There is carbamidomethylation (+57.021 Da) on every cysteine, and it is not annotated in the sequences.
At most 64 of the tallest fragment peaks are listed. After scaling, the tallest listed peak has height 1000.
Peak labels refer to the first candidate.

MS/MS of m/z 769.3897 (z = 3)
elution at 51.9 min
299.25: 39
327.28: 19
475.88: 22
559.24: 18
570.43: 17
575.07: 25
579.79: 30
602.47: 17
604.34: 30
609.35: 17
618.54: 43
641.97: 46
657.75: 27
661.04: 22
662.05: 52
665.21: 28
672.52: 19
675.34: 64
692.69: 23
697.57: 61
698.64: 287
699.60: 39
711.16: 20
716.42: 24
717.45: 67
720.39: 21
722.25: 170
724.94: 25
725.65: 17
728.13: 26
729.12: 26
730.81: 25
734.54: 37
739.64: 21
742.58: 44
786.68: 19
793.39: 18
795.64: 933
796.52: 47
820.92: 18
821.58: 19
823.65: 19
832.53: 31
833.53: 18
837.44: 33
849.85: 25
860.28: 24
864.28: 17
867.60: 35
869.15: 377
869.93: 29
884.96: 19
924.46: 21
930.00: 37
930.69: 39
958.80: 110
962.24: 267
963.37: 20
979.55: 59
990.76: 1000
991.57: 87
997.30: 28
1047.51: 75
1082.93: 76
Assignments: 618.54 = y11²⁺, 662.05 = y12²⁺, 697.57 = y13²⁺, 795.64 = y15²⁺, 869.15 = y16²⁺, 962.24 = y17²⁺, 990.76 = y18²⁺, 698.64 = y19³⁺, 722.25 = y20³⁺, 717.45 = b7
Likeliest peptide: AAAIGWM(+15.99)PVASGPMPAPPRQER (high, 90%)
Modifications: oxidation on M7
Elemental formula: C101H160N30O28S2
Monoisotopic mass: 2305.1460 Da
Intensity explained: 66%
Bonds covered: 9 of 21
Measured neutral mass: 2305.147 Da

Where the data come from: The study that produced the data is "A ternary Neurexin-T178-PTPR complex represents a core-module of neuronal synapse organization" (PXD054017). Organisms in this study: Mus musculus and Rattus norvegicus. Experimental condition: material: brain membrane fraction; treatment: affinity purification with anti-NRX1A; method: Orbitrap Elite, CID top10. Proteolysis: trypsin. The data were collected using CID fragmentation. MS2 resolution: low (0.5 m/z tolerance).